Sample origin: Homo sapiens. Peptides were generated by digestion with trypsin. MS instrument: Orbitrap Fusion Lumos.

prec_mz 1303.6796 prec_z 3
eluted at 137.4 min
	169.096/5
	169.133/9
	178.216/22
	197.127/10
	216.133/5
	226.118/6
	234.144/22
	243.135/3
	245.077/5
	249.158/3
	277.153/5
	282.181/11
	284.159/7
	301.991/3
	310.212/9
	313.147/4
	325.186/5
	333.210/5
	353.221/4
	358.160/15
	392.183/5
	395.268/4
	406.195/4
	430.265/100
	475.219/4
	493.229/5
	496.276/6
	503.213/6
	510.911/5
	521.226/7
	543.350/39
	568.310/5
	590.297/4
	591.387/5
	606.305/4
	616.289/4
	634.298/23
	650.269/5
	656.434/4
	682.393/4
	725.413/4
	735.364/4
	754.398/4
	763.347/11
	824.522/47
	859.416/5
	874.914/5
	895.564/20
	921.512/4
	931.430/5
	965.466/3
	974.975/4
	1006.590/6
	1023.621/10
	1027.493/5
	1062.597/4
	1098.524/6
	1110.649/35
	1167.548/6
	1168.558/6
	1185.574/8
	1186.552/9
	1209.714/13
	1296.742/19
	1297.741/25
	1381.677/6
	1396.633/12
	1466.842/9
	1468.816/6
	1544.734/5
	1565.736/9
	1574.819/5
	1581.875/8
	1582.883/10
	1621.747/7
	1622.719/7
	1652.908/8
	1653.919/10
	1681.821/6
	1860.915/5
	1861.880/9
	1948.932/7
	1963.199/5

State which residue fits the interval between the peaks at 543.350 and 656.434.
The spacing comes out at 113.084. That corresponds to leucine or isoleucine (L/I), residue mass 113.084.

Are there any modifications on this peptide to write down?
No, none.

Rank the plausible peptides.
EDLYLEPQVGHDPAGPAASPVLADGLSVSQAPAILPVSK [near certain, 99%]

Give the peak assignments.
234.144 y2 +SK | 333.210 y3 +V | 430.265 y4 +P | 543.350 y5 +L | 656.434 y6 +I | 824.522 y8 +PA | 895.564 y9 +A | 1023.621 y10 +Q | 1110.649 y11 +S | 1209.714 y12 +V | 1296.742 y13 +S | 1466.842 y15 +GL | 1581.875 y16 +D | 1652.908 y17 +A | 245.077 b2 +ED | 358.160 b3 +L | 521.226 b4 +Y | 634.298 b5 +L | 763.347 b6 +E | 1396.633 b12 | 1621.747 b15 +PAG | 216.133 y2-H2O | 1006.590 y10-NH3 | 725.413 y15-NH3++ | 503.213 b4-H2O | 616.289 b5-H2O | 493.229 a4 | 169.096 int PA | 169.133 int PV-CO | 197.127 int PV | 226.118 int PQ | 243.135 int LE | 249.158 int LY-CO | 277.153 int LY | 282.181 int PAI | 284.159 int SPV | 310.212 int PVL | 325.186 int PQV | 392.183 int DLY | 406.195 int YLE | 496.276 int PVLAD | 591.387 int PAILPV | 1297.741 y13 isotope | 1582.883 y16 isotope | 1653.919 y17 isotope

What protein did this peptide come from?
Testis-expressed protein 2 (TEX2, Q8IWB9), residues 73 to 111.

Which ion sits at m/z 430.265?
Peak m/z 430.265 -> y4: the last 4 residues (PVSK), charge 1+.

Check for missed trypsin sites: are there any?
It has none.

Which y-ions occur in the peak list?
y2, y3, y4, y5, y6, y8, y9, y10, y11, y12, y13, y15, y16 and y17.